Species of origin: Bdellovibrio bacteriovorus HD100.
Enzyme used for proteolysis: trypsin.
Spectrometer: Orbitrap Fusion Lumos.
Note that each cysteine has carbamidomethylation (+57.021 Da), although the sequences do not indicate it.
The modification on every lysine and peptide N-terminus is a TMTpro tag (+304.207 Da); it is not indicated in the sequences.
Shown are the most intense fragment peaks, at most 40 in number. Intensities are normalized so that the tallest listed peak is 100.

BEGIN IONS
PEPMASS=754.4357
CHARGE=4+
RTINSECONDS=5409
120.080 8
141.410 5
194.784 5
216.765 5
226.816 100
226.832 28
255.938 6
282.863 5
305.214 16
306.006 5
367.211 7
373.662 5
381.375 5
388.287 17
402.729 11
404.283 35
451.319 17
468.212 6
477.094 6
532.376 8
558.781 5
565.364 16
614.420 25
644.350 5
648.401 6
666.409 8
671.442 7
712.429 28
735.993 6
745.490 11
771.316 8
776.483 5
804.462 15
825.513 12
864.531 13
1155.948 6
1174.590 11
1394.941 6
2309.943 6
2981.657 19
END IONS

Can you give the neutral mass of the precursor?
From (m/z − 1.00728) × 4 we get 3013.714 Da.

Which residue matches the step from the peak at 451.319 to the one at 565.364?
The gap amounts to 114.045; the matching residue is asparagine (N) at residue mass 114.043.

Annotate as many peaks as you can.
m/z 120.080: immonium F
m/z 305.214: whole tag
m/z 404.283: b1
m/z 451.319: y1
m/z 565.364: y2
m/z 614.420: b3
m/z 671.442: b4
m/z 712.429: y3
m/z 825.513: y4
m/z 864.531: y9^2
m/z 1174.590: b9

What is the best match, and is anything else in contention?
VPIGGSDDELEELKVLFNK
ID confidence: very strong, 99%
Other candidates: none found